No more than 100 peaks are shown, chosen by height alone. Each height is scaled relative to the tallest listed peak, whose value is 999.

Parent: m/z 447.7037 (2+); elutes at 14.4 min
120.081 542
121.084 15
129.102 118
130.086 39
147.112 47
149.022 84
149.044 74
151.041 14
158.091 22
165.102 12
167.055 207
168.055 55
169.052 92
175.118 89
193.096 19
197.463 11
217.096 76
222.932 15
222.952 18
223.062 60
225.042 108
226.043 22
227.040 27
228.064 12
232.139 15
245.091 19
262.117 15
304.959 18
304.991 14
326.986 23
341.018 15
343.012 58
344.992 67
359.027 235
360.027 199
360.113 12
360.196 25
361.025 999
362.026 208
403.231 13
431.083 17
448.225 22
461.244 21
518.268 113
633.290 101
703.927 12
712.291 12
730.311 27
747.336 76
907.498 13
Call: FNDGTQGR, 0.99
Modifications: none
Molecular formula: C36H55N13O14
Explained intensity: 26%
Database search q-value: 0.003
Organism: Mus musculus
Precursor neutral mass: 893.393 Da
Stretches of unproven order: none
Peak labels: 120.081 = imm. F, 121.084 = imm. F isotope, 158.091 = y1-NH3, 175.118 = y1, 232.139 = y2, 245.091 = b2-NH3, 262.117 = b2, 360.113 = b3-NH3, 360.196 = y3, 461.244 = y4, 518.268 = y5, 633.290 = y6, 730.311 = y7-NH3, 747.336 = y7

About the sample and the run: Organism: Mus musculus. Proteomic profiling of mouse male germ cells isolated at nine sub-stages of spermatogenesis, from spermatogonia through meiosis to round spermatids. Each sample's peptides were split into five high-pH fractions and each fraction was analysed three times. Experimental condition: material: male germ cells; fraction: fraction 5. Proteins were proteolysed with trypsin. Peptides were fragmented with HCD and the spectra were recorded on Q Exactive HF.